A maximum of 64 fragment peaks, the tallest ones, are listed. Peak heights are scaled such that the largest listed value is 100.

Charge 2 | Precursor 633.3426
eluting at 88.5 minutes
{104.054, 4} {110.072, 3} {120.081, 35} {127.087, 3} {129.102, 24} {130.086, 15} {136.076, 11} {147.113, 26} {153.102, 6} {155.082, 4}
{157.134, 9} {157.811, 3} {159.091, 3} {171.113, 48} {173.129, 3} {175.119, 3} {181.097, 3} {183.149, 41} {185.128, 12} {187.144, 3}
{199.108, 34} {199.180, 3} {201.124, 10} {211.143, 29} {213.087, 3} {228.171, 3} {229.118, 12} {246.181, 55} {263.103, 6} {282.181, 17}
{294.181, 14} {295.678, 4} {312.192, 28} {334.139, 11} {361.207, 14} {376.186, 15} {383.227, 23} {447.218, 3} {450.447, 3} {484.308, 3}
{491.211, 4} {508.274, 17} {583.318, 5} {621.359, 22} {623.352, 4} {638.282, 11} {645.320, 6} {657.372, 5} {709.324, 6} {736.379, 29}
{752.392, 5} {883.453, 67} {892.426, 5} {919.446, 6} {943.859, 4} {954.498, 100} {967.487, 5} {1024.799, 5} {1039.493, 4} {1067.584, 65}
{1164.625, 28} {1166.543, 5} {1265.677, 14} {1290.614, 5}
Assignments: 120.08 [immonium F], 129.10 [y1-H2O], 130.09 [y1-NH3], 147.11 [y1], 157.13 [internal LA-CO], 171.11 [a2], 181.10 [b2-H2O], 183.15 [internal PL-CO], 185.13 [internal LA], 199.11 [b2], 201.12 [internal DL-CO], 211.14 [internal PL], 228.17 [y2-H2O], 229.12 [internal DL], 246.18 [y2], 263.10 [internal FD], 282.18 [internal PLA], 294.18 [b3-H2O], 312.19 [b3], 334.14 [internal AFD], 361.21 [y3], 376.19 [internal FDL], 383.23 [b4], 491.21 [internal DLFD], 508.27 [y4], 621.36 [y5], 645.32 [b6], 736.38 [y6], 883.45 [y7], 954.50 [y8], 1067.58 [y9], 1164.63 [y10], 1265.68 [precursor]
Candidate sequences:
#1 TPLAFDLFDVK - confident, 99%
Elemental formula: C61H92N12O17
Mass error: +0.2 ppm
Matched intensity: 86%
Cleavages seen: 10 of 10
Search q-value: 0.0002
Source protein: Male fertility factor kl3 (kl-3, A8Y5B7)
Position in protein: 4335-4345
Organism: Drosophila melanogaster
Measured neutral mass: 1264.671 Da
Order taken from the database: none

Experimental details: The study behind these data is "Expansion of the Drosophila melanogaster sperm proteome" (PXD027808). Sample origin: Drosophila melanogaster. Conditions of this sample: strain: w1118; material: sperm from seminal vesicles; time: 7 days old; medium: cornmeal medium. The digest was prepared with trypsin. What were the spectra measured on? Q Exactive.